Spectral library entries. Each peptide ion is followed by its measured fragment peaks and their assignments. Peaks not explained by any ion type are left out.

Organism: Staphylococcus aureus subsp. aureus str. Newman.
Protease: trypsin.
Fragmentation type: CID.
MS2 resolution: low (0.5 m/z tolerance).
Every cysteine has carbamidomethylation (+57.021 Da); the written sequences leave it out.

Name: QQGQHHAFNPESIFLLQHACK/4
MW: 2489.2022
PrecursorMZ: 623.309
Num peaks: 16
307.15 24 y2
435.44 25 y7++
515.40 69 y4
561.18 60 b5-H2O
579.14 24 b5 or b15+++
608.78 27 y10++
638.26 92 b11++ or y16+++
643.36 43 y5
721.96 73 y12++
738.08 31 b13++
745.68 100 y19+++
756.35 79 y6
779.18 69 y13++
852.66 87 y14++
869.60 45 y7
888.30 88 y15++
Assignment confidence: 99%